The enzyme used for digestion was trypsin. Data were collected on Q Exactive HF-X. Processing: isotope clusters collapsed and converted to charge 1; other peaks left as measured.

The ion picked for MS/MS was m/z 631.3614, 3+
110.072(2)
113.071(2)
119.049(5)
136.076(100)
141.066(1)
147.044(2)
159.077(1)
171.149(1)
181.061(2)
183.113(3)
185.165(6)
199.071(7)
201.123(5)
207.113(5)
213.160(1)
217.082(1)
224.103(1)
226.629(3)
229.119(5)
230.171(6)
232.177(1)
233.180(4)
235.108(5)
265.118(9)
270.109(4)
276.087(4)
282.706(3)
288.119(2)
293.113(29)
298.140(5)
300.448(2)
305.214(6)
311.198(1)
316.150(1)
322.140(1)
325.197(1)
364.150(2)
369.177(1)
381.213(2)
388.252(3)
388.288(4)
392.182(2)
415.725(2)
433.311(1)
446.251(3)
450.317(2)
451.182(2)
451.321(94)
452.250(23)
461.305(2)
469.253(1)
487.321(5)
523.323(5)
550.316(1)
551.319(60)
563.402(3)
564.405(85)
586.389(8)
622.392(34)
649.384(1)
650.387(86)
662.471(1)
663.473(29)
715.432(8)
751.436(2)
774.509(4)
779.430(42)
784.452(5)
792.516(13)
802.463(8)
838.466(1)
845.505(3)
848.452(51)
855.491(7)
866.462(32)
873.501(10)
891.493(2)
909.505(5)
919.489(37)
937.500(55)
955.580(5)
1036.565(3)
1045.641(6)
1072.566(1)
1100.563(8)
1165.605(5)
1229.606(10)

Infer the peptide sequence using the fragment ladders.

Precursor m/z 631.3614, charge 3+, neutral mass 1891.062 Da.

The y-ion series, read from the C-terminus, with a start of 19.018 (water plus a proton):
y1 451.321: +432.303 = K(+304.21)
y2 564.405: +113.084 = L/I
y3 663.473: +99.068 = V
y4 792.516: +129.043 = E
y5 955.580: +163.064 = Y
Final y -> MH+: 936.49 = an unresolved gap

b series, read from the N-terminus, beginning at a proton (1.007):
b1 452.250: +451.243 = M(+15.99) with the terminal +304.21
b2 551.319: +99.069 = V
b3 650.387: +99.068 = V
b4 779.430: +129.043 = E
b5 866.462: +87.032 = S
b6 937.500: +71.038 = A
b7 1100.563: +163.063 = Y
b8 1229.606: +129.043 = E
Interval from the last b ion to the full peptide (MH+ less H2O): 644.45 = an unresolved gap

It matches (tmtpro)-M(ox)VVESAYEVIK(tmtpro), which is 1891.062 Da by calculation. Caveat: nothing in these steps tells L from I.

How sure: very high
Explained peaks: 136.08 = Imm-Y; 141.07 = SA-H2O internal; 159.08 = SA internal; 185.17 = VI-CO internal; 199.07 = ES-H2O internal; 201.12 = VE-CO internal; 207.11 = AY-CO internal; 213.16 = VI internal; 217.08 = ES internal; 229.12 = VE internal; 235.11 = AY internal; 265.12 = YE-CO internal; 270.11 = ESA-H2O internal; 282.71 = y2++; 288.12 = ESA internal; 293.11 = YE internal; 298.14 = VES-H2O internal; 305.21 = tag ion; 316.15 = VES internal; 322.14 = SAY internal; 364.15 = AYE internal; 388.25 = y4-NH3++; 392.18 = YEV internal; 433.31 = y1-H2O; 451.18 = ESAY internal; 451.32 = y1; 452.25 = b1; 487.32 = b2-CH4SO; 523.32 = a2; 551.32 = b2; 564.41 = y2; 586.39 = b3-CH4SO; 622.39 = a3; 650.39 = b3; 663.47 = y3; 715.43 = b4-CH4SO; 751.44 = a4; 774.51 = y4-H2O; 779.43 = b4; 792.52 = y4; 802.46 = b5-CH4SO; 838.47 = a5; 848.45 = b5-H2O; 866.46 = b5; 873.50 = b6-CH4SO; 909.51 = a6; 919.49 = b6-H2O; 937.50 = b6; 955.58 = y5; 1036.57 = b7-CH4SO; 1072.57 = a7; 1100.56 = b7; 1165.61 = b8-CH4SO; 1229.61 = b8